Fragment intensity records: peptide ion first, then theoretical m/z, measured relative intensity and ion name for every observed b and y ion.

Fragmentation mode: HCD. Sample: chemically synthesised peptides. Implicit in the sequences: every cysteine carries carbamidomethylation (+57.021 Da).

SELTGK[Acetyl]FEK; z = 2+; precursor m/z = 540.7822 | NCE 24
147.113 ... 50 "y1"; 217.082 ... 960 "b2"; 276.155 ... 30 "y2"; 330.166 ... 210 "b3"; 376.203 ... 30 "y6++";
423.224 ... 70 "y3"; 431.214 ... 110 "b4"; 432.745 ... 350 "y7++"; 497.266 ... 20 "y8++"; 593.329 ... 30 "y4";
650.351 ... 460 "y5"; 658.341 ... 20 "b6"; 751.398 ... 890 "y6"; 805.409 ... 10 "b7"; 864.483 ... 1000 "y7";
934.452 ... 20 "b8"

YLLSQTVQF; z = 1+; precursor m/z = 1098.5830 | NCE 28
277.155 ... 1000 "b2"; 294.145 ... 580 "y2"; 390.239 ... 440 "b3"; 393.213 ... 180 "y3"; 477.271 ... 510 "b4";
605.329 ... 530 "b5"; 622.320 ... 170 "y5"; 706.377 ... 540 "b6"; 805.445 ... 370 "b7"; 933.504 ... 200 "b8"

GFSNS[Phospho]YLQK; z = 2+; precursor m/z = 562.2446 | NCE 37
147.113 ... 1000 "y1"; 205.097 ... 520 "b2"; 275.171 ... 520 "y2"; 292.129 ... 110 "b3"; 388.255 ... 390 "y3";
406.172 ... 210 "b4"; 551.319 ... 330 "y4"; 718.317 ... 80 "y5"; 919.392 ... 100 "y7"

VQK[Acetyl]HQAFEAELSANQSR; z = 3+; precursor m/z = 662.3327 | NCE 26
175.119 ... 20 "y1"; 228.134 ... 20 "b2"; 262.151 ... 20 "y2"; 367.701 ... 30 "b6++"; 388.206 ... 60 "y7++";
390.210 ... 20 "y3"; 441.235 ... 20 "b7++"; 504.252 ... 160 "y4"; 505.756 ... 120 "b8++"; 541.275 ... 160 "b9++";
575.290 ... 210 "y5"; 605.796 ... 280 "b10++"; 662.322 ... 1000 "y6"; 734.394 ... 80 "b6"; 775.406 ... 290 "y7";
879.432 ... 20 "y15++"; 881.463 ... 70 "b7"; 904.448 ... 140 "y8"; 975.485 ... 90 "y9"; 1010.505 ... 60 "b8";
1081.542 ... 80 "b9"; 1210.585 ... 80 "b10"

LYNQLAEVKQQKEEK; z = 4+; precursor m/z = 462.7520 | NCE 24
147.113 ... 30 "y1"; 276.155 ... 70 "y2"; 277.155 ... 170 "b2"; 339.529 ... 40 "y8+++"; 382.544 ... 10 "y9+++";
391.198 ... 40 "b3"; 395.209 ... 10 "y6++"; 405.198 ... 20 "y3"; 406.223 ... 60 "y10+++"; 443.917 ... 40 "y11+++";
459.256 ... 80 "y7++"; 486.603 ... 30 "y12+++"; 508.790 ... 210 "y8++"; 519.256 ... 230 "b4"; 524.618 ... 620 "y13+++";
524.951 ... 540 "b13+++"; 533.293 ... 10 "y4"; 567.965 ... 30 "b14+++"; 573.312 ... 510 "y9++"; 578.972 ... 600 "y14+++";
608.830 ... 1000 "y10++"; 632.340 ... 80 "b5"; 661.352 ... 10 "y5"; 665.372 ... 570 "y11++"; 729.402 ... 190 "y12++";
786.423 ... 90 "y13++"; 786.923 ... 70 "b13++"; 789.410 ... 30 "y6"; 917.505 ... 10 "y7"

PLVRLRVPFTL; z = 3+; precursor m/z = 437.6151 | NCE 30
132.102 ... 410 "y1"; 211.144 ... 70 "b2"; 233.150 ... 200 "y2"; 368.253 ... 120 "b6++"; 417.787 ... 190 "b7++";
466.314 ... 120 "b4"; 539.848 ... 1000 "b9++"; 550.851 ... 250 "y9++"; 590.372 ... 630 "b10++"; 607.393 ... 440 "y10++"

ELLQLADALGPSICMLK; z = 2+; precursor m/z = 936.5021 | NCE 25
147.113 ... 40 "y1"; 243.134 ... 110 "b2"; 260.197 ... 50 "y2"; 356.218 ... 70 "b3"; 391.237 ... 50 "y3";
484.277 ... 140 "b4"; 551.268 ... 140 "y4"; 597.361 ... 150 "b5"; 664.352 ... 20 "y5"; 668.398 ... 90 "b6";
758.897 ... 80 "y14++"; 783.425 ... 70 "b7"; 815.439 ... 50 "y15++"; 848.437 ... 360 "y7"; 854.462 ... 210 "b8";
905.458 ... 1000 "y8"; 967.546 ... 170 "b9"; 1018.542 ... 350 "y9"; 1024.567 ... 90 "b10"; 1089.579 ... 190 "y10";
1204.606 ... 350 "y11"; 1275.644 ... 510 "y12"; 1388.728 ... 220 "y13"; 1516.786 ... 60 "y14"; 1629.870 ... 20 "y15";
1725.891 ... 10 "b16"

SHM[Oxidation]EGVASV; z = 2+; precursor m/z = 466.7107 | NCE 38
118.086 ... 810 "y1"; 205.118 ... 1000 "y2"; 225.098 ... 760 "b2"; 279.602 ... 80 "b5++"; 372.134 ... 300 "b3";
501.176 ... 150 "b4"; 558.198 ... 510 "b5"; 657.266 ... 470 "b6"; 728.303 ... 110 "b7"

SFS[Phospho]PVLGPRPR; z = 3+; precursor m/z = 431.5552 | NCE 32
175.119 ... 100 "y1"; 235.108 ... 70 "b2"; 272.172 ... 80 "y2"; 291.677 ... 120 "y5++"; 348.219 ... 270 "y6++";
397.753 ... 440 "y7++"; 402.106 ... 20 "b3"; 446.280 ... 1000 "y8++"; 525.326 ... 40 "y4"; 582.347 ... 120 "y5";
695.431 ... 110 "y6"; 794.500 ... 30 "y7"

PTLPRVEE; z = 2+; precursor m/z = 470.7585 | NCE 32
199.108 ... 240 "b2"; 312.192 ... 20 "b3"; 315.166 ... 100 "y5++"; 371.708 ... 10 "y6++"; 532.273 ... 60 "y4";
629.325 ... 1000 "y5"; 742.409 ... 280 "y6"; 843.457 ... 290 "y7"

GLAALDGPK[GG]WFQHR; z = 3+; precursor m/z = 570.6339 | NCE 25
171.113 ... 220 "b2"; 175.119 ... 20 "y1"; 242.150 ... 160 "b3"; 312.178 ... 30 "y2"; 313.187 ... 80 "b4";
426.271 ... 20 "b5"; 440.236 ... 30 "y3"; 556.791 ... 60 "y7++"; 585.302 ... 370 "y8++"; 587.305 ... 40 "y4";
642.815 ... 390 "y9++"; 699.357 ... 460 "y10++"; 699.862 ... 280 "b12++"; 734.876 ... 510 "y11++"; 770.394 ... 1000 "y12++";
773.384 ... 50 "y5"; 1112.575 ... 10 "y7"; 1169.596 ... 10 "y8"; 1284.623 ... 10 "y9"

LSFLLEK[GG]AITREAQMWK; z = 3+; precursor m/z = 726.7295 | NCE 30
147.113 ... 100 "y1"; 201.123 ... 160 "b2"; 333.192 ... 100 "y2"; 348.192 ... 200 "b3"; 461.276 ... 80 "b4";
464.233 ... 40 "y3"; 525.263 ... 60 "y8++"; 581.805 ... 40 "y9++"; 617.324 ... 70 "y10++"; 663.328 ... 60 "y5";
738.393 ... 200 "y11++"; 802.914 ... 570 "y12++"; 859.456 ... 1000 "y13++"; 915.998 ... 490 "y14++"; 989.533 ... 340 "y15++";
1033.049 ... 330 "y16++"

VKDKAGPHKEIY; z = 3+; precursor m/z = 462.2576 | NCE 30
182.081 ... 790 "y1"; 228.171 ... 120 "b2"; 295.165 ... 100 "y2"; 343.198 ... 70 "b3"; 393.711 ... 60 "y6++";
417.235 ... 40 "b8++"; 422.222 ... 20 "y7++"; 457.740 ... 60 "y8++"; 481.283 ... 100 "b9++"; 521.788 ... 150 "y9++";
545.804 ... 360 "b10++"; 552.303 ... 80 "y4"; 579.301 ... 1000 "y10++"; 599.351 ... 20 "b6"; 602.346 ... 460 "b11++";
643.349 ... 900 "y11++"; 689.362 ... 50 "y5"; 786.414 ... 40 "y6"; 833.463 ... 30 "b8"; 843.436 ... 60 "y7";
914.473 ... 110 "y8"; 1042.568 ... 20 "y9"